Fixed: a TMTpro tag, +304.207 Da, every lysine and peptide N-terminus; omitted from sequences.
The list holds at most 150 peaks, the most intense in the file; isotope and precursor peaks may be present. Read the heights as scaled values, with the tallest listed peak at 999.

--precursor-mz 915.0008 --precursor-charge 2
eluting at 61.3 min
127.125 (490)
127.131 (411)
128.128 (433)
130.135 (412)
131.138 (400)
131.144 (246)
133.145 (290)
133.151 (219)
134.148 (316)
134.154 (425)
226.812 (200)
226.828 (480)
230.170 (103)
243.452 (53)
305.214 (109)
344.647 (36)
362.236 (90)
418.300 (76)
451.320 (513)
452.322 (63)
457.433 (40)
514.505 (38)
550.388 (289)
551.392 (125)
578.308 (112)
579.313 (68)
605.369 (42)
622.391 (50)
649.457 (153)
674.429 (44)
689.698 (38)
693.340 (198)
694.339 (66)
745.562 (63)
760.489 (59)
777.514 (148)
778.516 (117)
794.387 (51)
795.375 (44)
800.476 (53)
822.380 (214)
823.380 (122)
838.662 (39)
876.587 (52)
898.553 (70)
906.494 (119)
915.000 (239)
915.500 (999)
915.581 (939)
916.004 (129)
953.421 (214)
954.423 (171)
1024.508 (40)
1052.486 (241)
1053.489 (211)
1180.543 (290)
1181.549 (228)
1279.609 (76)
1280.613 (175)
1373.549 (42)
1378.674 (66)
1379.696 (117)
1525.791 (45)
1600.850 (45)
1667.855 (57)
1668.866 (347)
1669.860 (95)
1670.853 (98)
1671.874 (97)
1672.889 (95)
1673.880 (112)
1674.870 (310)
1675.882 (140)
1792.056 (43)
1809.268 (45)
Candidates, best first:
1. GTDDEMVQVVK - very high, 99%
Theoretical neutral mass: 1827.9897 Da; Precursor error: -1.5 ppm; Share of listed intensity explained: 60%; Cleavages seen: 9 of 10; Protein match: Putative amidase (Bd2708, Q6MJR1); Neutral mass: 1827.987 Da; Stretches of unproven order: T2-D3
Fragment ions: 127.125 -> tag reporter, 127.131 -> tag reporter, 128.128 -> tag reporter, 130.135 -> tag reporter, 131.138 -> tag reporter, 131.144 -> tag reporter, 133.145 -> tag reporter, 133.151 -> tag reporter, 134.148 -> tag reporter, 134.154 -> tag reporter, 305.214 -> tag ion, 362.236 -> b1, 451.320 -> y1, 452.322 -> y1 13C, 550.388 -> y2, 551.392 -> y2 13C, 578.308 -> b3, 579.313 -> b3 13C, 649.457 -> y3, 693.340 -> b4, 694.339 -> b4 13C, 760.489 -> y4-NH3, 777.514 -> y4, 778.516 -> y4 13C, 794.387 -> a5, 822.380 -> b5, 823.380 -> b5 13C, 876.587 -> y5, 906.494 -> parent-NH3++, 915.000 -> parent++, 953.421 -> b6, 954.423 -> b6 13C, 1052.486 -> b7, 1053.489 -> b7 13C, 1180.543 -> b8, 1181.549 -> b8 13C, 1279.609 -> b9, 1378.674 -> b10

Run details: The specimen is from Bdellovibrio bacteriovorus HD100. Sample conditions: strain: HD100 and K-12 MG1655; material: cell pellet; genotype: wild type; medium: Ca/HEPES buffer. Digest: trypsin. MS instrument: Orbitrap Fusion Lumos.